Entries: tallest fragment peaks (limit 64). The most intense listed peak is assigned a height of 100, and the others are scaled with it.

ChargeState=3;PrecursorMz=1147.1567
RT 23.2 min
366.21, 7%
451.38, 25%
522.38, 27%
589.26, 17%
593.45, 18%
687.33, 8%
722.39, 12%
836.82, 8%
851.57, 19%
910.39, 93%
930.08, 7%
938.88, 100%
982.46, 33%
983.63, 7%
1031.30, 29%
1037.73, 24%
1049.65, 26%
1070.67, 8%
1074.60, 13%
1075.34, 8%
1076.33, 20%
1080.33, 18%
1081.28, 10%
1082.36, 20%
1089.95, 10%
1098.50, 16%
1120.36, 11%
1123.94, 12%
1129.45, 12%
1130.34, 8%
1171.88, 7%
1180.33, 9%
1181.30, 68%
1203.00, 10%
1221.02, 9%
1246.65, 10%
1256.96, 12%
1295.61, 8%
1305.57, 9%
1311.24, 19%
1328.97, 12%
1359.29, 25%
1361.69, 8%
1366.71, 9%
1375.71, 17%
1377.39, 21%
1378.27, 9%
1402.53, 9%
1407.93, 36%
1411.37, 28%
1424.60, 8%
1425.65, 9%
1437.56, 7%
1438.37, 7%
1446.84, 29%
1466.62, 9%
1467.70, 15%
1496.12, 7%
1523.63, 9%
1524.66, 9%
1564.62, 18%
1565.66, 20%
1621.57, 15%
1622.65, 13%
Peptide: [TMTpro]-NST[Phospho]PS[Phospho]EPDSGQGPPAEEEEGEEEAAK[TMTpro]
ID confidence: very weak
Close rivals: [TMTpro]-NS[Phospho]TPS[Phospho]EPDSGQGPPAEEEEGEEEAAK[TMTpro] - very weak; [TMTpro]-NS[Phospho]T[Phospho]PSEPDSGQGPPAEEEEGEEEAAK[TMTpro] - very weak; [TMTpro]-NST[Phospho]PSEPDS[Phospho]GQGPPAEEEEGEEEAAK[TMTpro] - very weak
Positional isomers that this scan does not fully resolve.
Protein: Hepatoma-derived growth factor (Hdgf, P51859); Protein positions: 198-223; Taxon: Mus musculus; Precursor neutral mass: 3438.448 Da
Labelled peaks for the first candidate: {"y1": 451.38, "y2": 522.38, "y3": 593.45, "y4": 722.39, "y5": 851.57, "y7": 1037.73, "y9": 1295.61, "y14 2+": 910.39, "y15 2+": 938.88, "y17 2+": 1031.30, "y18 2+": 1074.60, "y22 2+": 1328.97, "y23 2+": 1377.39, "y24 2+": 1467.70, "b3": 687.33, "b6": 1080.33, "b11": 1564.62, "b12": 1621.57, "b6-H3PO4": 982.46, "b9-H2O": 1361.69, "b11-H3PO4": 1466.62, "b12-H3PO4": 1523.63, "b7 2+ or b3-H3PO4": 589.26, "b6-H3PO4 isotope": 983.63, "b6 isotope": 1081.28, "b12-H3PO4 isotope": 1524.66, "b11 isotope": 1565.66, "b12 isotope": 1622.65}

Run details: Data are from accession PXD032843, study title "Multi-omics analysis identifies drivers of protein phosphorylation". The sample was obtained from Mus musculus. Enzyme used for proteolysis: Lys-C. Fragmentation was carried out by CID. Fragment tolerance: 0.5 m/z.